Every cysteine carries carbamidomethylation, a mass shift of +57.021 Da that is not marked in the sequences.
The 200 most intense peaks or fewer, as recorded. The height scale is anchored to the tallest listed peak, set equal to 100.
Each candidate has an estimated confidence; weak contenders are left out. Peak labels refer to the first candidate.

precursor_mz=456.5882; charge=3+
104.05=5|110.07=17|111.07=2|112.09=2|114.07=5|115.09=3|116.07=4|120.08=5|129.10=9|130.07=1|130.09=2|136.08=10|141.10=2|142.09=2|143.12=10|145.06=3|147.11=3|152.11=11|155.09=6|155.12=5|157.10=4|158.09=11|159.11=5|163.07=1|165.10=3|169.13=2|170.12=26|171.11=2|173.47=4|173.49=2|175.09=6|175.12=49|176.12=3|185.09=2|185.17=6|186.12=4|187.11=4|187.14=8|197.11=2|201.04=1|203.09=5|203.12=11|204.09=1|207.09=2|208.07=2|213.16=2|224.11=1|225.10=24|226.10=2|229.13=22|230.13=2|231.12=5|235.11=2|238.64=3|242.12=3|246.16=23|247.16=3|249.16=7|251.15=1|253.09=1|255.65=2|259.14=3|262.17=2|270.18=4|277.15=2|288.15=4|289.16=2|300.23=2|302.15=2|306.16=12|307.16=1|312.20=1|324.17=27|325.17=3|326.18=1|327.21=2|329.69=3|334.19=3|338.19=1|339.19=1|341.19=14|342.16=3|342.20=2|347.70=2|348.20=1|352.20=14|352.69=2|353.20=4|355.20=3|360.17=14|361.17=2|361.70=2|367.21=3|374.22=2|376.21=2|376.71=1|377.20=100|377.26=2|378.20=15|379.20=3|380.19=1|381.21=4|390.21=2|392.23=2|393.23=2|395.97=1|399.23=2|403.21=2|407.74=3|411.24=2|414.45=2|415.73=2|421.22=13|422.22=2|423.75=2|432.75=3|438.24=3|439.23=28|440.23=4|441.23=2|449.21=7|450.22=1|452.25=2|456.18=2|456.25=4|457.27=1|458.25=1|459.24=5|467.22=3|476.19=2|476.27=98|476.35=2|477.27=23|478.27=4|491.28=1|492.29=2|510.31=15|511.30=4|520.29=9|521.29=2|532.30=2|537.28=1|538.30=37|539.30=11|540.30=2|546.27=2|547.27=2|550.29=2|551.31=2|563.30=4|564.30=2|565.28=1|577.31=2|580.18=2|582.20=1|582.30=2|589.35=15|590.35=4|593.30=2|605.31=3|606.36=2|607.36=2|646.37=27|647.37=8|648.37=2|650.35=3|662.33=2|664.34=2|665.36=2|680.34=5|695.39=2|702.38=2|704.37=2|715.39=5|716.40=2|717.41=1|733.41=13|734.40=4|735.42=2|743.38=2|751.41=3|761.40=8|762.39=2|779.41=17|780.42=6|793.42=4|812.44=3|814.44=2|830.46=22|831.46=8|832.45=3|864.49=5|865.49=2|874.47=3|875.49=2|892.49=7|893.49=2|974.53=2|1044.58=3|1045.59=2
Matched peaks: y1 175.12, y2 246.16, y3 377.20, y4 476.27, y4++ 238.64, y5 589.35, y6 646.37, y7 733.41, y7++ 367.21, y8 830.46, y8++ 415.73, y9 1044.58, b2 187.11, b3 324.17, b4 538.30, b6++ 361.70, b7 779.41, b7++ 390.21, b8 892.49, y1-NH3 158.09, y2-NH3 229.13, y3-NH3 360.17, y4-NH3 459.24, y7-H2O 715.39, y8-H2O 812.44, b3-H2O 306.16, b4-H2O 520.29, b6-H2O 704.37, b6-H2O++ 352.69, b7-H2O 761.40, b7-H2O++ 381.21, b8-H2O 874.47, b8-NH3++ 438.24, b9-NH3 974.53, a2 159.11, a4 510.31, a7 751.41, internal GL-CO 143.12, internal SG 145.06, internal PS-CO 157.10, internal GL 171.11, internal PS 185.09, internal LV-CO 185.17, internal SH-CO 197.11, internal MA 203.09, internal VM-CO 203.12, internal SH-H2O 207.09, internal LV 213.16, internal SH 225.10, internal VM 231.12, internal GLV 270.18, internal VMA 302.15, internal HK[+86.0368] 352.20, internal PSGL 355.20, internal SHK[+86.0368]-H2O 421.22, internal SHK[+86.0368] 439.23, M immonium 104.05, H immonium 110.07, R-NH3 immonium 112.09, H immonium 13C 111.07, y1 13C 176.12, internal MA 13C 204.09, internal SH 13C 226.10, y2-NH3 13C 230.13, y2 13C 247.16, b3-H2O 13C 307.16, b3 13C 325.17, b3 13C2 326.18, internal HK[+86.0368] 13C 353.20, y3-NH3 13C 361.17, y3 13C 378.20, internal SHK[+86.0368] 13C 440.23, internal SHK[+86.0368] 13C2 441.23, y4 13C 477.27, y4 13C2 478.27, b4-H2O 13C 521.29, b4 13C 539.30, y5 13C 590.35, y6 13C 647.37, y6 13C2 648.37, y7-H2O 13C 716.40, y7 13C 734.40, b7 13C 780.42, y8 13C 831.46, b8-H2O 13C 875.49, b8 13C 893.49, y9 13C 1045.59
First choice: VSHK[+86.0368]PSGLVMAR
Certainty: fairly high
Monoisotopic mass: 1366.7391 Da
Mass error: +2.7 ppm
Bond coverage: 10 of 11
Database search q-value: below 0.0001
Protein's organism: Mus musculus
Observed mass: 1366.743 Da
Stretches of unproven order: V1-S2

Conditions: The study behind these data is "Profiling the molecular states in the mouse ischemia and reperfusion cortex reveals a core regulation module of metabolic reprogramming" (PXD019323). The specimen is from Mus musculus. Digestion: trypsin. Acquisition: HCD on Q Exactive Plus.